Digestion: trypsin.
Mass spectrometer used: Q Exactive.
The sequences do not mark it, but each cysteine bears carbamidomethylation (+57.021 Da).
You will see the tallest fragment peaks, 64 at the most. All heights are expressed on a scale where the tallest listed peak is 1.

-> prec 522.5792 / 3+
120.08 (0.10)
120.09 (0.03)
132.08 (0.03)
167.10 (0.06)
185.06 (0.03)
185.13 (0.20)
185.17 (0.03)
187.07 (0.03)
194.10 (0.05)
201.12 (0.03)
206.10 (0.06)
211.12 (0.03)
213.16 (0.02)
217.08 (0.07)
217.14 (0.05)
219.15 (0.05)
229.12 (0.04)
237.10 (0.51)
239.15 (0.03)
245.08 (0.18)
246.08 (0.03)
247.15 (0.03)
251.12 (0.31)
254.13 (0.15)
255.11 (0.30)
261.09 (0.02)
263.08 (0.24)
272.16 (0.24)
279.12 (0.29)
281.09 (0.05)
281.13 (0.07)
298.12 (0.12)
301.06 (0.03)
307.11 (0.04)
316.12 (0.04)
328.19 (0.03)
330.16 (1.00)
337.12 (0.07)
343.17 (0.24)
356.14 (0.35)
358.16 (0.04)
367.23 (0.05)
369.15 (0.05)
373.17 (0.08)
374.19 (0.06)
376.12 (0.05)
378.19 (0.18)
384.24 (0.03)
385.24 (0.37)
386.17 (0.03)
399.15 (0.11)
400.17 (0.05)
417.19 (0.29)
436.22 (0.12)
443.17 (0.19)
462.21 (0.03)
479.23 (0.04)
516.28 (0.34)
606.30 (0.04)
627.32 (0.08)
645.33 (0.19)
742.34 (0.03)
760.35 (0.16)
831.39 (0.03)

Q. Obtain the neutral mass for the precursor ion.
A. 1564.716 Da = 3 × (m/z − 1.00728).

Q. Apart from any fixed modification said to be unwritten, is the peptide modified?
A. Yes, list a heavy SILAC label on R13.

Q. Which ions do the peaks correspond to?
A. y1 185.13, y2 272.16, y3 385.24, y4 516.28, y5 645.33, y6 760.35, y7 831.39, b2 279.12, b3 378.19, b5 606.30, y5-H2O 627.32, y6-H2O 742.34, a2 251.12, internal-DEA 316.12, internal-VLD 328.19, internal-LDE 358.16, internal-DEM 376.12, immonium F 120.08

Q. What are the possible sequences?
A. {"MFVLDEADEMLSR[Label:13C(6)15N(4)]": "almost certain"}

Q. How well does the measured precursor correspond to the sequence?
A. With a calculated m/z of 522.5786, the error comes to +1.1 ppm.

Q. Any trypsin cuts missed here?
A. No.

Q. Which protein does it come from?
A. Eukaryotic initiation factor 4A-I (EIF4A1, P60842), residues 178 to 190 (shared; other genes: 1).